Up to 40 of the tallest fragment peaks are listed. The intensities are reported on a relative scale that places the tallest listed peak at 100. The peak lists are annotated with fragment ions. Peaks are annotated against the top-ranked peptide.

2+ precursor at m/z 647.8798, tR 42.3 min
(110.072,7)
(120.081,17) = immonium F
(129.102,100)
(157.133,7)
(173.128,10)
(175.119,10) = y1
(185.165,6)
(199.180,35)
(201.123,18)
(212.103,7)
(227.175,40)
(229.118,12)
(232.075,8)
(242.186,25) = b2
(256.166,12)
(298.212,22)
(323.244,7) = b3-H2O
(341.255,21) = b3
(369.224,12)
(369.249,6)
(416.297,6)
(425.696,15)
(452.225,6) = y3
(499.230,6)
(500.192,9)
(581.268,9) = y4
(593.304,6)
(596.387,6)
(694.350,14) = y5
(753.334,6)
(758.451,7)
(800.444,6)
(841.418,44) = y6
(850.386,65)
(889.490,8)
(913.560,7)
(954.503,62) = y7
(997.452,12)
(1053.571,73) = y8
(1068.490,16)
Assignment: LKVIFLENYR - secure
Modifications: none | Calculated mass: 1293.7445 Da | Precursor mass error: +0.4 ppm | Share of listed intensity explained: 37% | Bond coverage: 7 of 9 | Precursor neutral mass: 1293.745 Da

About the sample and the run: Organism: Homo sapiens. Sample details: material: right atrium biopsy; clinical group: mitral valve regurgitation; fraction: 6. Protein digestion was performed with trypsin. Fragmentation was carried out by HCD, with Q Exactive as the instrument.